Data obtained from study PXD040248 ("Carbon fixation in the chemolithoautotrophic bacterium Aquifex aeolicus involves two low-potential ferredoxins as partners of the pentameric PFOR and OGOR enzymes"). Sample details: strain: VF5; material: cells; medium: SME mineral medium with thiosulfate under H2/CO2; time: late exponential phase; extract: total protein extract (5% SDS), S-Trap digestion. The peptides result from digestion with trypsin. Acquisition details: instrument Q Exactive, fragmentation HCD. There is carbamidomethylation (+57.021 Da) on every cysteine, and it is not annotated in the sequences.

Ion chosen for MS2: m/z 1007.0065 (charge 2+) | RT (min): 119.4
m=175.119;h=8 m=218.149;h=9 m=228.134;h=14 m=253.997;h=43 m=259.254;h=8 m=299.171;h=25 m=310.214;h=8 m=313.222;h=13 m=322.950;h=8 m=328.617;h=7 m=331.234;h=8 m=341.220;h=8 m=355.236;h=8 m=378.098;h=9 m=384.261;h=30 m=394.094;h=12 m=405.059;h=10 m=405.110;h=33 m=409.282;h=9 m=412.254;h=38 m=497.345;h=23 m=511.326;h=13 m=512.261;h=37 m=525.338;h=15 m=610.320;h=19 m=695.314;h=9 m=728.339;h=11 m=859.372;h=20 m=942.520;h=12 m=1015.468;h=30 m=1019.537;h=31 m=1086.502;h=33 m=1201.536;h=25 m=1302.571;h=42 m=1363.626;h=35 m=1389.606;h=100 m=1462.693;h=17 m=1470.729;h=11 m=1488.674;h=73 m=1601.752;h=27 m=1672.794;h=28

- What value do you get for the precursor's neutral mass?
  First m/z − 1.00728, then × 2: 2011.998 Da.

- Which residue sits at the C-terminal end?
  R, arginine.

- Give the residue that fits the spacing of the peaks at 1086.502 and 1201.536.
  Spacing 115.034 -> aspartate (D), residue mass 115.027.

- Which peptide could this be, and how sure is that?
  GLGIAIVSTDAGVMTDHEAR
Confidence: 99%

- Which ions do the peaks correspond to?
  y1 at 175.119; b3 at 228.134; a4 at 313.222; b4 at 341.220; internal-LGIA at 355.236; a5 at 384.261; b5 at 412.254; a6 at 497.345; y4 at 512.261; b6 at 525.338; y13++ at 695.314; y6 at 728.339; y7 at 859.372; y9 at 1015.468; y10 at 1086.502; y11 at 1201.536; y12 at 1302.571; y13 at 1389.606; y14 at 1488.674; y15 at 1601.752; y16 at 1672.794

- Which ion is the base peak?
  You are looking at y13 at m/z 1389.606, which corresponds to the last 13 residues (STDAGVMTDHEAR), charge 1+.

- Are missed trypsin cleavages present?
  Zero.

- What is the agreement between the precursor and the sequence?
  Error -0.6 ppm vs. calculated m/z 1007.0071.

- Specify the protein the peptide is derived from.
  Small ribosomal subunit protein uS8 (rpsH, O67566), residues 136 to 155.